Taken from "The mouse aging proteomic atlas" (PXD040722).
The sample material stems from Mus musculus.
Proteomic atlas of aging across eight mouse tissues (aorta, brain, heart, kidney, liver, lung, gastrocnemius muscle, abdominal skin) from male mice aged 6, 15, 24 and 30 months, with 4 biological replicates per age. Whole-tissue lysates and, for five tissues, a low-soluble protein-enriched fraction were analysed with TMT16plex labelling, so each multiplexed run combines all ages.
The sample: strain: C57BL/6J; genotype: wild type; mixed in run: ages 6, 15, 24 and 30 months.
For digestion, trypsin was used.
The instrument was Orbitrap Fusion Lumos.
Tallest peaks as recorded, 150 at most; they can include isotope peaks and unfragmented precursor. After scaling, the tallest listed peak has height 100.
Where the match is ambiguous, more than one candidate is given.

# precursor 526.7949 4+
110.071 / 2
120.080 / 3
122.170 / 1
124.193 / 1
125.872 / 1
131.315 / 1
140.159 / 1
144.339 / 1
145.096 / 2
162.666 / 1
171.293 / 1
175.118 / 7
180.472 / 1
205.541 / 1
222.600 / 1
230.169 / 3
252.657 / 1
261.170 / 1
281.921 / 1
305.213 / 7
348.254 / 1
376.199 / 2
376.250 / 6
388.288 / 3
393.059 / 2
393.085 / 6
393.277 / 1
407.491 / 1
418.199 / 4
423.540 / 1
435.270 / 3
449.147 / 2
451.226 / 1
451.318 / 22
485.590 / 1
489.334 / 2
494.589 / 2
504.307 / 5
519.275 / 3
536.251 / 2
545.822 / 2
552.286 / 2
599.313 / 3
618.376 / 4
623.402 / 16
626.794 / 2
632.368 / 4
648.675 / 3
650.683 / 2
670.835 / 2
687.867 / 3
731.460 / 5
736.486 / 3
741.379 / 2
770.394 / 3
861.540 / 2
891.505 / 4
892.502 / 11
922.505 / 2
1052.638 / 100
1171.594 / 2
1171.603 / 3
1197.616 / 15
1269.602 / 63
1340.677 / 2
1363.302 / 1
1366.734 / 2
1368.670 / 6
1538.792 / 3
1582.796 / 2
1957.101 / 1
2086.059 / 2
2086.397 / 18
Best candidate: [TMTpro]-AQQVSQGLDVLTAK[TMTpro] with a calcium ion in place of two protons (+37.947 Da); the site is not settled - strong
Source protein: Vinculin (Vcl, Q64727)
Location: 353-366
Taxon: Mus musculus
Measured neutral mass: 2103.150 Da
Annotated peaks: y1 = 451.318; y3 = 623.402; y4 = 736.486; b1 = 376.250; b2 = 504.307; b3 = 632.368; b9 = 1269.602; b10 = 1368.670; b12 = 1582.796; a1 = 348.254; a10 = 1340.677; whole tag = 305.213